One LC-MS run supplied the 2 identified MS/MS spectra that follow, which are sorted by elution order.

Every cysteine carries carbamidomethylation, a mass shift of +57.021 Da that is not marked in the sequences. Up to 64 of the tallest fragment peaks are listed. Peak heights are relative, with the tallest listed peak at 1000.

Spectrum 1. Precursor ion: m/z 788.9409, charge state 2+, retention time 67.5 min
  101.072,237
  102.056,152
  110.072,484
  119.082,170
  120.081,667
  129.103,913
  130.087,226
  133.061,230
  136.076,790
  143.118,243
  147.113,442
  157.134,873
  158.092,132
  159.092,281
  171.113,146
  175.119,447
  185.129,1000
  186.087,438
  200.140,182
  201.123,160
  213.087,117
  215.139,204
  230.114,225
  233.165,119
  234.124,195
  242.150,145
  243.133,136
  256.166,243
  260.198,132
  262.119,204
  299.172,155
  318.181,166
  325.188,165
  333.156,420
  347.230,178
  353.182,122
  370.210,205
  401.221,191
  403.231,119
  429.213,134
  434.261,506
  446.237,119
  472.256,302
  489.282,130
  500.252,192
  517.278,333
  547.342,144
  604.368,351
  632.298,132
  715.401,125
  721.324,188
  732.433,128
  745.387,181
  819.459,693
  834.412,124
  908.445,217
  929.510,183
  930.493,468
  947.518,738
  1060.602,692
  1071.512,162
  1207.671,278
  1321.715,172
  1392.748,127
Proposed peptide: ALANFIQSQGISSLK [99%]
Modifications: none; From protein: 6-phosphofructo-2-kinase/fructose-2,6-bisphosphatase 1 (PFKFB1, P16118); Organism: Homo sapiens
Annotation:
mz,ion
147.113,y1
260.198,y2
347.230,y3
434.261,y4
547.342,y5
604.368,y6
732.433,y7
819.459,y8
947.518,y9
1060.602,y10
1207.671,y11
1321.715,y12
1392.748,y13
185.129,b2
256.166,b3
370.210,b4
517.278,b5
129.103,y1-H2O
130.087,y1-NH3
715.401,y7-NH3
929.510,y9-H2O
930.493,y9-NH3
353.182,b4-NH3
500.252,b5-NH3
157.134,a2
489.282,a5
143.118,internal-GI-CO
158.092,internal-AN-CO
171.113,internal-GI
186.087,internal-AN
201.123,internal-IS
234.124,internal-NF-CO
242.150,internal-IQ
262.119,internal-NF
299.172,internal-LAN
333.156,internal-ANF
446.237,internal-LANF
101.072,imm Q
120.081,imm F

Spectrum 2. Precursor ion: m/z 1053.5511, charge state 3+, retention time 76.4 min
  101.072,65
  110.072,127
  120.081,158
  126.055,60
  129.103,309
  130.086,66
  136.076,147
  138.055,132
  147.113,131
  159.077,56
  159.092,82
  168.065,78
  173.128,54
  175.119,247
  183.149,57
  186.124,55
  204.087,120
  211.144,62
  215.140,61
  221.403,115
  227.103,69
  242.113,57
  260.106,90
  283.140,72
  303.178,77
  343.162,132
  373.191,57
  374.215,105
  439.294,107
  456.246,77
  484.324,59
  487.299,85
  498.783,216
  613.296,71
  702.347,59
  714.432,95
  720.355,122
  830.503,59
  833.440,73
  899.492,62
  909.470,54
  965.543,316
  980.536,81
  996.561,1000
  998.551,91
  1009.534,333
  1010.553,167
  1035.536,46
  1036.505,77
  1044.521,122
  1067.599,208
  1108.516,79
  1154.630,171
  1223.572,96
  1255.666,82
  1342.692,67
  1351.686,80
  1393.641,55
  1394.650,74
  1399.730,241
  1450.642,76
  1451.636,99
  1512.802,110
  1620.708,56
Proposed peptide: TSATITYLAQEDGPVVIGSTSAPGQGGILAQR [90%]
Modifications: none; From protein: Translocon-associated protein subunit beta (SSR2, P43308); Organism: Homo sapiens
Annotation:
mz,ion
175.119,y1
303.178,y2
374.215,y3
487.299,y4
714.432,y7
996.561,y10
498.783,y10 2+
1067.599,y11
1154.630,y12
1255.666,y13
1399.730,y15
1512.802,y16
242.113,b3-H2O
343.162,b4-H2O
456.246,b5-H2O
720.355,b7-H2O
833.440,b8-H2O
159.077,internal-SA
215.140,internal-TI
283.140,internal-PGQ
101.072,imm Q
136.076,imm Y

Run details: organism=Homo sapiens. The sample: material: liver tissue; method: LC-MS/MS, Q Exactive HF. MS2 fragmentation method: HCD.